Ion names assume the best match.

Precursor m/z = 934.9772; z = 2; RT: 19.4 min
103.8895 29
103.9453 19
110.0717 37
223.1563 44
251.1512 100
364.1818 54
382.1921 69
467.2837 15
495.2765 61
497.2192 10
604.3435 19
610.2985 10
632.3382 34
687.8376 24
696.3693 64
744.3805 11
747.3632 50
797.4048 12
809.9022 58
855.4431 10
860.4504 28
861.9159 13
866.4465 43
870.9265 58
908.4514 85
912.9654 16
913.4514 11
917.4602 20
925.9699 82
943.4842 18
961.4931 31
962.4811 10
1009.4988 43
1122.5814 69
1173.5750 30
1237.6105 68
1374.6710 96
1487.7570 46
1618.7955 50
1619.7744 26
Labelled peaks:
| m/z | ion |
|---|---|
| 696.3693 | y(5) |
| 908.4514 | y(7) +PD |
| 1009.4988 | y(8) +T |
| 1122.5814 | y(9) +L |
| 1237.6105 | y(10) +D |
| 1374.6710 | y(11) +H |
| 687.8376 | y(11)++ |
| 1487.7570 | y(12) +L |
| 744.3805 | y(12)++ |
| 1618.7955 | y(13) +M |
| 809.9022 | y(13)++ |
| 866.4465 | y(14)++ +L |
| 251.1512 | b(2) +HL |
| 382.1921 | b(3) +M |
| 495.2765 | b(4) +L |
| 632.3382 | b(5) +H |
| 747.3632 | b(6) +D |
| 860.4504 | b(7) +L |
| 961.4931 | b(8) +T |
| 1173.5750 | b(10) +PD |
| 797.4048 | b(13)++ +TYR |
| 861.9159 | b(14)++ +E |
| 610.2985 | y(10)-H2O++ |
| 364.1818 | b(3)-H2O |
| 943.4842 | b(8)-H2O |
| 223.1563 | a(2) |
| 467.2837 | a(4) |
| 604.3435 | a(5) |
| 925.9699 | precursor-H2O++ |
| 497.2192 | internal-MLHD |
| 110.0717 | imm(H) |
Match: HLMLHDLTPDTYREK
How sure: 99%
Theoretical neutral mass: 1867.9251 Da | Error: +7.9 ppm | Backbone bonds with an ion: 11 of 14 | Residues the ladder does not order: P9-D10, T11-R13

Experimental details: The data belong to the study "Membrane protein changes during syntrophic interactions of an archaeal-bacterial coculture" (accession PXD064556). The study covers Nitratidesulfovibrio vulgaris str. Hildenborough and Methanococcus maripaludis S2. Sample conditions: material: whole cells; medium: CCMA medium, anaerobic, 37 °C; time: stationary phase. Protein cleavage by trypsin. Acquisition details: instrument Orbitrap Exploris 480, fragmentation HCD.